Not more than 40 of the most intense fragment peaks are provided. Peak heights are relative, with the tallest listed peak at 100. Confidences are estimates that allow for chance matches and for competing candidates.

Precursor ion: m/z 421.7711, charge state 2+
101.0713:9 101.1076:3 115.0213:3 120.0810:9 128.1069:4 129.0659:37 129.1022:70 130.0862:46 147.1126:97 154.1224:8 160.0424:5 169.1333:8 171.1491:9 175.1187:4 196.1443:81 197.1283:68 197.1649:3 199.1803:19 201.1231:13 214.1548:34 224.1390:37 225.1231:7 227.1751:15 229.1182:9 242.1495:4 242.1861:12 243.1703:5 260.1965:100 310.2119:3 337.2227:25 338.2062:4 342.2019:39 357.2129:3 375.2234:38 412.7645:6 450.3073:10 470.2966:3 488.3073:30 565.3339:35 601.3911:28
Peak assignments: 147.1126 y1; 260.1965 y2; 375.2234 y3; 488.3073 y4; 601.3911 y5; 242.1495 b2; 129.1022 y1-H2O; 130.0862 y1-NH3; 242.1861 y2-H2O; 243.1703 y2-NH3; 357.2129 y3-H2O; 470.2966 y4-H2O; 224.1390 b2-H2O; 225.1231 b2-NH3; 337.2227 b3-H2O; 338.2062 b3-NH3; 450.3073 b4-H2O; 565.3339 b5-H2O; 101.0713 a1; 214.1548 a2; 412.7645 precursor-H2O++; 199.1803 internal IL-CO; 201.1231 internal LD-CO; 227.1751 internal IL; 229.1182 internal LD; 342.2019 internal LLD; 101.1076 immonium K
Proposed peptides:
  QILLDLK, probability 99%
Calculated monoisotopic mass: 841.5273 Da | Mass error: +0.4 ppm | Matched intensity: 74% | Backbone bonds with an ion: 5 of 6 | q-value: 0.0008 | Source protein: DhnA (SEB0018, Q935X8) | Protein's organism: Synechococcus elongatus | Observed mass: 841.528 Da | Order not fixed by the main ion series: Q1-I2

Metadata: Sample source (organism): Synechococcus elongatus PCC 7942 = FACHB-805. Recorded for this sample: strain: PCC 7942; material: isolated thylakoid membranes; genotype: wild type; medium: BG11; treatment: growth light (40 µmol photons m-2 s-1); time: 14 days. Cleavage enzyme: trypsin. Instrument for these spectra: Q Exactive.